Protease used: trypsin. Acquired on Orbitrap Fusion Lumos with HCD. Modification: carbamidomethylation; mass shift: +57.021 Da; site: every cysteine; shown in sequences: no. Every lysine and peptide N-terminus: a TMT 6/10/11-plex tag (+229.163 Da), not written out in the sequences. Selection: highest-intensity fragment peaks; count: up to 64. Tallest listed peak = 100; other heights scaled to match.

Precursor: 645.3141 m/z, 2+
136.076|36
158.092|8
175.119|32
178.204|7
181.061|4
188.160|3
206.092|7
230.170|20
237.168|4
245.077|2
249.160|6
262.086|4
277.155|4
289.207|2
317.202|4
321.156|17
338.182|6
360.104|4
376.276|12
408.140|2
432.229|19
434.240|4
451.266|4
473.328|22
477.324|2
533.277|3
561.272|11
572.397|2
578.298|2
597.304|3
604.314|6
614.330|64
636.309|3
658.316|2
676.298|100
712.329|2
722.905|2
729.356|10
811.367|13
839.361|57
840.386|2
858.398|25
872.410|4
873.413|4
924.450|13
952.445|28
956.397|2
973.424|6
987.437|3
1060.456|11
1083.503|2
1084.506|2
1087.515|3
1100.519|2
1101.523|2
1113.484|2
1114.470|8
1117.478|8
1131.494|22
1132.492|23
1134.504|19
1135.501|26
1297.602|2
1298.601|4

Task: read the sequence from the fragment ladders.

Precursor: m/z 645.3141; charge: 2+; neutral mass: 1288.614 Da.

Reading from the C-terminal end, the y series starts at water plus a proton (19.018):
y1 175.119: +156.101 = R
y2 338.182: +163.063 = Y
y3 451.266: +113.084 = L/I
y4 614.330: +163.064 = Y
y5 729.356: +115.026 = D
y6 858.398: +129.042 = E
y7 973.424: +115.026 = D
Subtracting the last y ion from MH+: 316.20 = S with the terminal +229.16

The b series is read from the N-terminus and starts from a proton (1.007):
b1 317.202: +316.195 = S with the terminal +229.16
b2 432.229: +115.027 = D
b3 561.272: +129.043 = E
b4 676.298: +115.026 = D
b5 839.361: +163.063 = Y
b6 952.445: +113.084 = L/I
The whole peptide (MH+ - H2O) lies 319.17 above the last b ion, matching a gap, perhaps R + Y

Sequence matched: SDEDYLYR (theoretical mass 1288.614 Da). These steps cannot tell L from I.

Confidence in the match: 99%
Fragment ions: 136.08 -> imm Y, 158.09 -> y1-NH3, 175.12 -> y1, 230.17 -> intact tag, 245.08 -> internal DE, 249.16 -> internal YL-CO, 277.16 -> internal YL, 289.21 -> a1, 317.20 -> b1, 321.16 -> y2-NH3, 338.18 -> y2, 360.10 -> internal DED, 408.14 -> internal EDY, 432.23 -> b2, 434.24 -> y3-NH3, 451.27 -> y3, 533.28 -> a3, 561.27 -> b3, 597.30 -> y4-NH3, 614.33 -> y4, 636.31 -> p-H2O²⁺, 676.30 -> b4, 712.33 -> y5-NH3, 729.36 -> y5, 811.37 -> a5, 839.36 -> b5, 840.39 -> y6-H2O, 858.40 -> y6, 924.45 -> a6, 952.45 -> b6, 956.40 -> y7-NH3, 973.42 -> y7